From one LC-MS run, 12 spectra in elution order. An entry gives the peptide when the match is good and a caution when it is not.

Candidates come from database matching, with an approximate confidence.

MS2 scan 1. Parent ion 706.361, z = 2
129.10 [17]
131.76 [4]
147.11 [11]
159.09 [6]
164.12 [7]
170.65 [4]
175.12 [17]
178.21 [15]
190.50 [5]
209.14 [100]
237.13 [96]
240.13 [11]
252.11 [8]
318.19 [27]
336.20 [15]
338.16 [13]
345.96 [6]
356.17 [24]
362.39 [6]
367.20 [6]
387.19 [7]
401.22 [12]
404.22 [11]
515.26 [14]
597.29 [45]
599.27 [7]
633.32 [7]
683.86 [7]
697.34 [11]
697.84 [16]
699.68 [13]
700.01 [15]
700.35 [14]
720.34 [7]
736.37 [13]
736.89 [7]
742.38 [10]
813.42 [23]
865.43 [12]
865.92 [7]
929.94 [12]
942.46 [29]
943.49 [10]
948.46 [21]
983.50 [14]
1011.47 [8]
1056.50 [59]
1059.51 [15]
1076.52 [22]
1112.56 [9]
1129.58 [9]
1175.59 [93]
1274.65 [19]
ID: HVVQS[Formyl]ISTQQEK 0.70; alternatively HVVQSIS[Formyl]TQQEK 0.20
The peaks do not settle the modification site.
Fragment matches (top candidate): 147.11 is y1 | 404.22 is y3 | 633.32 is y5 | 948.46 is y8 | 1076.52 is y9 | 1175.59 is y10 | 1274.65 is y11 | 237.13 is b2 | 336.20 is b3 | 129.10 is y1-H2O | 387.19 is y3-NH3 | 1059.51 is y9-NH3 | 318.19 is b3-H2O | 209.14 is a2

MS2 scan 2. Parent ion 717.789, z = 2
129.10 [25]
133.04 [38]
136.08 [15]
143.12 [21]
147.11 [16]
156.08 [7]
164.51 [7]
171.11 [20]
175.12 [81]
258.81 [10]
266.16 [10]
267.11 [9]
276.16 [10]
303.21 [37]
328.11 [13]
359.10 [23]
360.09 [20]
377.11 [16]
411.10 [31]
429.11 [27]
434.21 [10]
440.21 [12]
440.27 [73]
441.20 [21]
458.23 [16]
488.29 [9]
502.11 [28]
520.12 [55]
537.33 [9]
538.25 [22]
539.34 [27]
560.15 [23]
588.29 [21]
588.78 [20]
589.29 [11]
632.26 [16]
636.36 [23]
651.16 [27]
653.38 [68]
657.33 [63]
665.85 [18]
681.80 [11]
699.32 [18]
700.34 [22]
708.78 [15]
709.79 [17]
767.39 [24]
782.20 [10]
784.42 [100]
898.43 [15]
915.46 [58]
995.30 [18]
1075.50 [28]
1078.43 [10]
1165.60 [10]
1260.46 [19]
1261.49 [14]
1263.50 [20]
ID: C[Pyro-carbamidomethyl]DTC[Carbamidomethyl]MMNVHKR 0.75
Fragment matches: 175.12 is y1 | 303.21 is y2 | 440.27 is y3 | 539.34 is y4 | 653.38 is y5 | 784.42 is y6 | 915.46 is y7 | 458.23 is y7²⁺ | 1075.50 is y8 | 538.25 is y8²⁺ | 588.78 is y9²⁺ | 360.09 is b3 | 520.12 is b4 | 651.16 is b5 | 782.20 is b6 | 995.30 is b8 | 1260.46 is b10 | 636.36 is y5-NH3 | 767.39 is y6-NH3 | 898.43 is y7-NH3 | 502.11 is b4-H2O | 708.78 is precursor-H2O²⁺ | 266.16 is int. HK | 359.10 is int. DTC[Carbamidomethyl]-H2O | 377.11 is int. DTC[Carbamidomethyl] | 133.04 is imm. C(cam)

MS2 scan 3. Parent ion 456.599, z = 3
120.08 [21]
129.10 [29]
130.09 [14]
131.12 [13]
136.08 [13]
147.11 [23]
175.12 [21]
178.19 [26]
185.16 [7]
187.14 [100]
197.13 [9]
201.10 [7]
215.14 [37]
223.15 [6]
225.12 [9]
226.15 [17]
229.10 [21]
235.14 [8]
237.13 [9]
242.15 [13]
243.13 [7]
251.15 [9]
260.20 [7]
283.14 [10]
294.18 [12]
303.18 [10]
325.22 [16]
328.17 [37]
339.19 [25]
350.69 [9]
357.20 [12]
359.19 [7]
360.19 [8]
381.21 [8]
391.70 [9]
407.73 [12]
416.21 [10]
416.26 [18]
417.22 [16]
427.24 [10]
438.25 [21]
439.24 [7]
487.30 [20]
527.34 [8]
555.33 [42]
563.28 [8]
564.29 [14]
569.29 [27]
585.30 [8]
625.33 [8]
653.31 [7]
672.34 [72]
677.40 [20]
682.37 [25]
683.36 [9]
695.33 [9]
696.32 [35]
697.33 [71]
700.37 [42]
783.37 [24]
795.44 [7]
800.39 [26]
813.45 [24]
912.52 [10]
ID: KPMVVLGS[Dehydrated]SALQR 0.45; alternatively KPMVVLGSS[Dehydrated]ALQR 0.45
The peaks do not settle the modification site.
Fragment matches (top candidate): 175.12 is y1 | 303.18 is y2 | 416.26 is y3 | 487.30 is y4 | 700.37 is y7 | 350.69 is y7²⁺ | 813.45 is y8 | 912.52 is y9 | 226.15 is b2 | 357.20 is b3 | 555.33 is b5 | 625.33 is y6-H2O | 682.37 is y7-H2O | 795.44 is y8-H2O | 339.19 is b3-H2O | 438.25 is b4-H2O | 439.24 is b4-NH3 | 527.34 is a5 | 328.17 is int. PMV | 427.24 is int. PMVV

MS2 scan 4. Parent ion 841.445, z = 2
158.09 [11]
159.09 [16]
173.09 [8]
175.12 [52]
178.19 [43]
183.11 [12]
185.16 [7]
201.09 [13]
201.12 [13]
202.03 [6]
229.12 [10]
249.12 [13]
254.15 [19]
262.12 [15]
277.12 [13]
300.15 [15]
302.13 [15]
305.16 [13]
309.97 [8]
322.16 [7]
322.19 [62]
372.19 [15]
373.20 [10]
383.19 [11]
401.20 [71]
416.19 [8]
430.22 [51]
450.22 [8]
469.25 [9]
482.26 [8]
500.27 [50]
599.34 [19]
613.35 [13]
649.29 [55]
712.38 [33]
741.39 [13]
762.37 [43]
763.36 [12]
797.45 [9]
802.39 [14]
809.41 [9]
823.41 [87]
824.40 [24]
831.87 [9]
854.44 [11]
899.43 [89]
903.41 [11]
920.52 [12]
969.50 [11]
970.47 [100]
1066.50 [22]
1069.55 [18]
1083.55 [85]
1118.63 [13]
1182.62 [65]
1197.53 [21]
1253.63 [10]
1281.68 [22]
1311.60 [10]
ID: VTAEVVLAHLGGGS[Formyl]TSR 0.35; alternatively VTAEVVLAHLGGGSTS[Formyl]R 0.35; alternatively VTAEVVLAHLGGGST[Formyl]SR 0.15
The peaks do not settle the modification site.
Fragment matches (top candidate): 175.12 is y1 | 649.29 is y7 | 762.37 is y8 | 899.43 is y9 | 450.22 is y9²⁺ | 970.47 is y10 | 1083.55 is y11 | 1182.62 is y12 | 1281.68 is y13 | 741.39 is y15²⁺ | 201.12 is b2 | 401.20 is b4 | 500.27 is b5 | 599.34 is b6 | 920.52 is b9 | 158.09 is y1-NH3 | 183.11 is b2-H2O | 254.15 is b3-H2O | 383.19 is b4-H2O | 482.26 is b5-H2O | 173.09 is int. TA | 201.09 is int. AE | 229.12 is int. EV | 300.15 is int. AEV | 302.13 is int. TAE | 322.19 is int. LAH

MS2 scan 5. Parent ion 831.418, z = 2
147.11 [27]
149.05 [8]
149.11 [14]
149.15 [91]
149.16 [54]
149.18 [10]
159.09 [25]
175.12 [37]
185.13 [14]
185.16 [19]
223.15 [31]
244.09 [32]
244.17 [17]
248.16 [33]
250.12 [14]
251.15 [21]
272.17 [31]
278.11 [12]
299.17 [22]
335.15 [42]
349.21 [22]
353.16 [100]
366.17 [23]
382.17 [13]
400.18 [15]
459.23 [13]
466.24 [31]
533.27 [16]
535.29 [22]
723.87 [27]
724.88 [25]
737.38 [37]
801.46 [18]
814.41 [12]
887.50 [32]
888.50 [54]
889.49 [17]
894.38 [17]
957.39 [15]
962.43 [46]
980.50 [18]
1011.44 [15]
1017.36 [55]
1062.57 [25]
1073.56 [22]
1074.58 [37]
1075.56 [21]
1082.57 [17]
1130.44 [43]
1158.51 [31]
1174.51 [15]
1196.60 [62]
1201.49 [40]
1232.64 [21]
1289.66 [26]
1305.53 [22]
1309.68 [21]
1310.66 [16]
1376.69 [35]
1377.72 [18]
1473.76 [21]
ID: SQHINTLGQ[Deamidated]FWTTK 0.55; alternatively SQHIN[Deamidated]TLGQFWTTK 0.40
The peaks do not settle the modification site.
Fragment matches (top candidate): 147.11 is y1 | 248.16 is y2 | 349.21 is y3 | 535.29 is y4 | 1082.57 is y9 | 1196.60 is y10 | 1309.68 is y11 | 723.87 is y12²⁺ | 353.16 is b3 | 466.24 is b4 | 980.50 is b9 | 533.27 is y9-NH3²⁺ | 335.15 is b3-H2O | 159.09 is imm. W

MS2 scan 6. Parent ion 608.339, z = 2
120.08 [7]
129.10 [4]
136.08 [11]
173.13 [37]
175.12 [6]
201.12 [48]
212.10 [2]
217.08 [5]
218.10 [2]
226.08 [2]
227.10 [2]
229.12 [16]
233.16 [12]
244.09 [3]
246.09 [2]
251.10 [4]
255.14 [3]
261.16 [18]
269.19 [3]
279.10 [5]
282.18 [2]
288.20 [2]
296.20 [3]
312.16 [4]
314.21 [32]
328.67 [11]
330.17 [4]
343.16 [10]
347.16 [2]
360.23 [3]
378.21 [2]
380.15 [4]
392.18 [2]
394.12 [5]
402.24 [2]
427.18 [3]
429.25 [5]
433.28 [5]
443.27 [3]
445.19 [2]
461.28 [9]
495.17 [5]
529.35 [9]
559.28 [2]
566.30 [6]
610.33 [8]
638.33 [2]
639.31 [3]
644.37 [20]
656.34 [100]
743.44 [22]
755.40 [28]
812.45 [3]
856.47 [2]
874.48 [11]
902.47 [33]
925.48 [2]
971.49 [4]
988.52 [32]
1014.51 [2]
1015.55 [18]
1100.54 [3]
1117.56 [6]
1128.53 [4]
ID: SILFVPTS[Formyl]APR 0.60; alternatively SILFVPT[Formyl]SAPR 0.30
The peaks do not settle the modification site.
Fragment matches (top candidate): 175.12 is y1 | 559.28 is y5 | 656.34 is y6 | 328.67 is y6²⁺ | 755.40 is y7 | 378.21 is y7²⁺ | 902.47 is y8 | 1015.55 is y9 | 201.12 is b2 | 314.21 is b3 | 461.28 is b4 | 255.14 is y2-NH3 | 638.33 is y6-H2O | 639.31 is y6-NH3 | 296.20 is b3-H2O | 443.27 is b4-H2O | 173.13 is a2 | 433.28 is a4 | 217.08 is int. TS[Formyl] | 233.16 is int. LF-CO | 261.16 is int. LF | 360.23 is int. LFV | 120.08 is imm. F

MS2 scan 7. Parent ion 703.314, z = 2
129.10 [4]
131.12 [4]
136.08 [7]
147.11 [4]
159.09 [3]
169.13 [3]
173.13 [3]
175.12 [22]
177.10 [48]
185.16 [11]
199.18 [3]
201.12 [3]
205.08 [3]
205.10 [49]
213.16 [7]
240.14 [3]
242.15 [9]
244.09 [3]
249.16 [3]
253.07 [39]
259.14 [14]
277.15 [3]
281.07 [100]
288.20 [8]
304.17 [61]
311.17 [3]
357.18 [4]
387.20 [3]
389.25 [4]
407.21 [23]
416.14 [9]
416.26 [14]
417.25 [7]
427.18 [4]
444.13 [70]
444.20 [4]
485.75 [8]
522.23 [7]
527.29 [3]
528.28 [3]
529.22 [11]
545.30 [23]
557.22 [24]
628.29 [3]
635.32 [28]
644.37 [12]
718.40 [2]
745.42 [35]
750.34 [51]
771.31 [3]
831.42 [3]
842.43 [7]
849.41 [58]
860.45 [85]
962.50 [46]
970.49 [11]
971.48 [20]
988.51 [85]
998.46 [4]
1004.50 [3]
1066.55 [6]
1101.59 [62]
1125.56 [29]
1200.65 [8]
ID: C[Pyro-carbamidomethyl]HYLVDLDTMR 0.75
Fragment matches: 175.12 is y1 | 407.21 is y3 | 522.23 is y4 | 635.32 is y5 | 750.34 is y6 | 849.41 is y7 | 962.50 is y8 | 1125.56 is y9 | 281.07 is b2 | 444.13 is b3 | 557.22 is b4 | 771.31 is b6 | 253.07 is a2 | 416.14 is a3 | 529.22 is a4 | 185.16 is int. LV-CO | 213.16 is int. LV | 249.16 is int. YL-CO | 277.15 is int. YL | 136.08 is imm. Y

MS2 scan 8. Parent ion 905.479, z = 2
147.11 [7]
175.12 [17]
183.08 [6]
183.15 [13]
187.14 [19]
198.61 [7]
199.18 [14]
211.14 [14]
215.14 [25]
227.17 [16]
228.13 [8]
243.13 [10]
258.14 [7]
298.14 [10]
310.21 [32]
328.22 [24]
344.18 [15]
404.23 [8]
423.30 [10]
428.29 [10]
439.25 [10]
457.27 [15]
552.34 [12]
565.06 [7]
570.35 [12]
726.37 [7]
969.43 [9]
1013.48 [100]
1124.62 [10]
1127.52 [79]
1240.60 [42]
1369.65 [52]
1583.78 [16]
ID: LITIEINPD[Dehydrated]C[Carbamidomethyl]AAITQR 0.85
Residues whose order the peaks leave open: P8-I13, T14-Q15
Fragment matches: 175.12 is y1 | 404.23 is y3 | 1013.48 is y9 | 1127.52 is y10 | 1240.60 is y11 | 1369.65 is y12 | 1583.78 is y14 | 227.17 is b2 | 328.22 is b3 | 570.35 is b5 | 310.21 is b3-H2O | 423.30 is b4-H2O | 552.34 is b5-H2O | 199.18 is a2 | 187.14 is int. IT-CO | 215.14 is int. IT | 228.13 is int. IN | 243.13 is int. IE | 344.18 is int. TIE | 457.27 is int. ITIE

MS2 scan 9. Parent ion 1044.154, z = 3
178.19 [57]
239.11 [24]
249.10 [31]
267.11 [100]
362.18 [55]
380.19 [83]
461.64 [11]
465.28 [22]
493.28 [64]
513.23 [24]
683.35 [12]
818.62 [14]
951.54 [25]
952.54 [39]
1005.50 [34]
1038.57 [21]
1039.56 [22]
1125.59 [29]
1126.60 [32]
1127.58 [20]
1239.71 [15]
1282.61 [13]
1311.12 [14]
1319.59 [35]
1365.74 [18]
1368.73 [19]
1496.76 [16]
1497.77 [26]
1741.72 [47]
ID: HELLPSVNDITAVGPAHFYATNDHYFSD 0.60
Fragment matches: 1741.72 is y15 | 1319.59 is y24²⁺ | 267.11 is b2 | 380.19 is b3 | 493.28 is b4 | 1005.50 is b9 | 249.10 is b2-H2O | 362.18 is b3-H2O | 239.11 is a2 | 465.28 is a4 | 513.23 is int. PSVND

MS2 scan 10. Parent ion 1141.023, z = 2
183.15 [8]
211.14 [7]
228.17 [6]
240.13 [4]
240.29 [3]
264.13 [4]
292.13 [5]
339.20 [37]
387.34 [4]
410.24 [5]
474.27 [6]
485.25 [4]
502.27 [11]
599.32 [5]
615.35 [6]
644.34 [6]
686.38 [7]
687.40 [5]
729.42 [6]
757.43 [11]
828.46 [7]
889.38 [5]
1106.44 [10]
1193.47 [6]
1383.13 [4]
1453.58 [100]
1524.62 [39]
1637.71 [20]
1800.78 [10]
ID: AAPLQYLAPYSGC[Carbamidomethyl]SMGEYFR 0.90
Residues whose order the peaks leave open: A1-P3, L4-Q5, P9-Y10, G12-C13, S14-E17, Y18-R20
Fragment matches: 485.25 is y3 | 889.38 is y7 | 1106.44 is y9 | 1193.47 is y10 | 1453.58 is y12 | 1524.62 is y13 | 1637.71 is y14 | 1800.78 is y15 | 240.13 is b3 | 644.34 is b6 | 757.43 is b7 | 828.46 is b8 | 183.15 is int. PL-CO | 211.14 is int. PL | 264.13 is int. QY-CO | 292.13 is int. QY | 339.20 is int. PLQ | 410.24 is int. APLQ | 502.27 is int. PLQY | 615.35 is int. PLQYL | 686.38 is int. PLQYLA

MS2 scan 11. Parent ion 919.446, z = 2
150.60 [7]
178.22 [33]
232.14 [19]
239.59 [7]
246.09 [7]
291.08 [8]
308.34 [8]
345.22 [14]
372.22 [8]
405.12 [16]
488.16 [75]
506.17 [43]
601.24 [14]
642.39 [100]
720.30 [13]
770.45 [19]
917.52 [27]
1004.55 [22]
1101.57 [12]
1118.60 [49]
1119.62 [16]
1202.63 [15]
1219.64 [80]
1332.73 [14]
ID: C[Pyro-carbamidomethyl]FNTLTNSFQPSLLGR 0.75
Fragment matches: 232.14 is y2 | 345.22 is y3 | 642.39 is y6 | 770.45 is y7 | 917.52 is y8 | 1004.55 is y9 | 1118.60 is y10 | 1219.64 is y11 | 1332.73 is y12 | 291.08 is b2 | 405.12 is b3 | 506.17 is b4 | 720.30 is b6 | 1101.57 is y10-NH3 | 1202.63 is y11-NH3 | 488.16 is b4-H2O | 601.24 is b5-H2O

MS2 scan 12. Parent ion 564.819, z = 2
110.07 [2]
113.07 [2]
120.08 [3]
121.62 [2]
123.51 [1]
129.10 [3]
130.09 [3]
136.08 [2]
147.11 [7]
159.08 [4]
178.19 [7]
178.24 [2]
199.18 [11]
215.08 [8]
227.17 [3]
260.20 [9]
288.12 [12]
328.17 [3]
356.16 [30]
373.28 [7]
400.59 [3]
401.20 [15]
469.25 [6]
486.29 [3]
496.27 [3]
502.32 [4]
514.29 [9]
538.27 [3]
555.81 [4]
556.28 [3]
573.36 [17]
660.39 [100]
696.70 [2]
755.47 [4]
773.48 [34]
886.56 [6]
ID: C[Pyro-carbamidomethyl]VLLSAELLK 0.75
Fragment matches: 147.11 is y1 | 260.20 is y2 | 373.28 is y3 | 502.32 is y4 | 573.36 is y5 | 660.39 is y6 | 773.48 is y7 | 886.56 is y8 | 356.16 is b3 | 469.25 is b4 | 556.28 is b5 | 129.10 is y1-H2O | 130.09 is y1-NH3 | 755.47 is y7-H2O | 538.27 is b5-H2O | 215.08 is a2 | 328.17 is a3 | 555.81 is precursor-H2O²⁺ | 159.08 is int. SA | 199.18 is int. LL-CO | 227.17 is int. LL | 288.12 is int. SAE | 401.20 is int. LSAE

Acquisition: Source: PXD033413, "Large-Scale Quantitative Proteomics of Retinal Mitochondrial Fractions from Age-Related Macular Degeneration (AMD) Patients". In terms of species, the sample is from Homo sapiens. Label-free quantitative proteomics of organelle (mitochondria)-enriched fractions of retinal pigment epithelium from human donor eyes, comparing donors without AMD (Minnesota Grading System stage 1) with donors with early AMD (stage 2). The aim is to find dysregulation of the RPE mitochondrial proteome during the transition from healthy aging to early AMD. Sample conditions: material: retinal pigment epithelium, organelle-enriched fraction; clinical group: no AMD (Minnesota Grading System stage 1). Protease: trypsin. Instrument: Orbitrap Fusion Lumos.